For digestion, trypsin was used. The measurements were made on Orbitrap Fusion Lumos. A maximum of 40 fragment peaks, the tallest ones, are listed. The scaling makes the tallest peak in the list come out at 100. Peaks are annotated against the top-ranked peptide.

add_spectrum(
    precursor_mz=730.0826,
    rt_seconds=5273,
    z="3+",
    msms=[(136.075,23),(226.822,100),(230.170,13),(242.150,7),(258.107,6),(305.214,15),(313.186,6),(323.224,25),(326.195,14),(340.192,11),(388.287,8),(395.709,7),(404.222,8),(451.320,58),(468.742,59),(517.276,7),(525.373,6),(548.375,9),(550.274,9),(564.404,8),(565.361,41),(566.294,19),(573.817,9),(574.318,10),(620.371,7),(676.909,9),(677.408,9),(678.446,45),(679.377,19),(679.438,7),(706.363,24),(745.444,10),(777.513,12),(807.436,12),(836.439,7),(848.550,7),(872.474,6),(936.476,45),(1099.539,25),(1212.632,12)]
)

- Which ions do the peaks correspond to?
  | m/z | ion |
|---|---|
| 451.320 | y1 |
| 565.361 | y2 |
| 678.446 | y3 |
| 777.513 | y4 |
| 848.550 | y5 |
| 566.294 | b2 |
| 679.377 | b3 |
| 807.436 | b4 |
| 936.476 | b5 |
| 1099.539 | b6 |
| 1212.632 | b7 |
| 872.474 | b5-CH4SO |
| 242.150 | LQ internal |
| 258.107 | QE internal |
| 313.186 | LQA internal |
| 136.075 | immonium Y |
| 305.214 | intact tag |

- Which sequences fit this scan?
  [TMTpro]-M[Oxidation]NLQEYLQAVINK[TMTpro]
Confidence in the match: 0.99
Also possible: none in contention

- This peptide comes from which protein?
  Uncharacterized protein (Bd1797, Q6MM47), residues 25 to 37.

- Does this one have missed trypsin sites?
  Missed sites: 0.

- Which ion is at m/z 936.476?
  Assignment for m/z 936.476: b5, i.e. the first 5 residues (MNLQE), charge 1+.